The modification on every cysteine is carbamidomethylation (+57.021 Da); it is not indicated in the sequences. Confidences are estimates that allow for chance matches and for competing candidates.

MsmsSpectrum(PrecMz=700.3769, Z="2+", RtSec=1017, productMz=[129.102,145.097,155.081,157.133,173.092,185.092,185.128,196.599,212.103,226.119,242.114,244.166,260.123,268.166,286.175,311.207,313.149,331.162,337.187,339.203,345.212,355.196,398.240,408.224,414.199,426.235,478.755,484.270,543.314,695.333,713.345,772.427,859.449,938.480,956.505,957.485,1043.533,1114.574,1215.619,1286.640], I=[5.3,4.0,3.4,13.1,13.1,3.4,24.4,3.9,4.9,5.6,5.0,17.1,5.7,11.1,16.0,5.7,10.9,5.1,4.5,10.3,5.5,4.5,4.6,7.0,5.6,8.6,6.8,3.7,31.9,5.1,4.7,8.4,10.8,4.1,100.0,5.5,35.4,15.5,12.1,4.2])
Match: IATASPSTQPTTPK
Estimated probability: 99%
Also possible: none in contention
Mods: none | Monoisotopic mass: 1398.7355 Da | Error: +2.7 ppm | Bonds covered: 8 of 13 | Species: Sordaria macrospora | Precursor neutral mass: 1398.739 Da
Peaks accounted for: 244.166 = y2 | 345.212 = y3 | 543.314 = y5 | 859.449 = y8 | 956.505 = y9 | 478.755 = y9 2+ | 1043.533 = y10 | 1114.574 = y11 | 1215.619 = y12 | 185.128 = b2 | 286.175 = b3 | 129.102 = y1-H2O | 268.166 = b3-H2O | 339.203 = b4-H2O | 426.235 = b5-H2O | 157.133 = a2 | 145.097 = AT-CO internal | 155.081 = AT-H2O internal | 173.092 = AT internal | 185.092 = SP internal | 226.119 = QP internal | 242.114 = TAS-H2O internal | 260.123 = TAS internal | 331.162 = ATAS internal | 414.199 = PSTQ internal

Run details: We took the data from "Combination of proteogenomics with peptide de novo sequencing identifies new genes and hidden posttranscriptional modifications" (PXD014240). This one is from Sordaria macrospora. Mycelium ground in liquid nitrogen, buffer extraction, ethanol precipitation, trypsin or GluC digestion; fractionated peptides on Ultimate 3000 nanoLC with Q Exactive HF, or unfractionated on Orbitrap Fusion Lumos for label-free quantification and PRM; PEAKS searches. Recorded for this sample: strain: R19027 (wild type); genotype: wild type; genome: PRJNA391581; material: mycelium; time: 7 days; medium: BMM liquid medium; method: trypsin digestion, pH 8. The enzyme used for digestion was trypsin.